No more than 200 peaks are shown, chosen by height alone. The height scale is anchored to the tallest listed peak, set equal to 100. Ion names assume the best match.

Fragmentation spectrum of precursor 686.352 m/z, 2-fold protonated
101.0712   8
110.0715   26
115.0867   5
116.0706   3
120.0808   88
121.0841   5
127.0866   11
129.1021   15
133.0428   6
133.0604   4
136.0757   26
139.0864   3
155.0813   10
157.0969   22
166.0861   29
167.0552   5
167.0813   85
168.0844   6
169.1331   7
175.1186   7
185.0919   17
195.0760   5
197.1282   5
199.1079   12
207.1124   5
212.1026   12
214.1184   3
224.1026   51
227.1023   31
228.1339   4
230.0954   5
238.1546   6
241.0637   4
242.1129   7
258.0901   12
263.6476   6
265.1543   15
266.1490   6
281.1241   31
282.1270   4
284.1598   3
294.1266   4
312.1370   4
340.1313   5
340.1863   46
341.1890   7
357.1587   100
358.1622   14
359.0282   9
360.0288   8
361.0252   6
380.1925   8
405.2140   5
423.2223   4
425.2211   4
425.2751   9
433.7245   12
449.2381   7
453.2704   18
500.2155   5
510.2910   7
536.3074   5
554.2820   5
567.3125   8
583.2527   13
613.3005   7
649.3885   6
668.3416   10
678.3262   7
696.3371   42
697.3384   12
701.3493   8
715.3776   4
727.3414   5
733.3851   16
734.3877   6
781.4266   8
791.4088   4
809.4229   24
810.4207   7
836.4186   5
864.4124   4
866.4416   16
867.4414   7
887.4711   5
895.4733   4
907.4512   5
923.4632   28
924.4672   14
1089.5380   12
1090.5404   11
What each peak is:
mz,ion
166.0861,y1 +F
265.1543,y2 +V
449.2381,y4 +PS
258.0901,b2 +C(cam)P
357.1587,b3 +V
583.2527,b5 +PE
696.3371,b6 +L
809.4229,b7 +L
866.4416,b8 +G
923.4632,b9 +G
678.3262,b6-18
791.4088,b7-18
1089.5380,b11-18
133.0428,a1
230.0954,a2
668.3416,a6
781.4266,a7
895.4733,a9
212.1026,internal GGP
224.1026,internal GPS-18
228.1339,internal LGG
242.1129,internal GPS
266.1490,internal PSV-18
284.1598,internal PSV
340.1863,internal PEL
423.2223,internal PVPE
453.2704,internal PELL
510.2910,internal PELLG
536.3074,internal PVPEL
567.3125,internal PELLGG
649.3885,internal PVPELL
120.0808,Imm-F
121.0841,Imm-F isotope
341.1890,internal PEL isotope
358.1622,b3 isotope
697.3384,b6 isotope
810.4207,b7 isotope
867.4414,b8 isotope
924.4672,b9 isotope
1090.5404,b11-18 isotope
Possible peptides: {"C(cam)PVPELLGGPSVF": "99%"}
PTMs: carbamidomethylation on C1; Molecular formula: C63H98N14O18S; Theoretical neutral mass: 1370.6904 Da; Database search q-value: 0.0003; Measured neutral mass: 1370.689 Da; Termini: one end was not made by the enzyme

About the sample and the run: Derived from Rattus norvegicus. Experimental condition: method: nanoLC-MS/MS, data-dependent acquisition, label-free. Digestion of the proteins employed trypsin.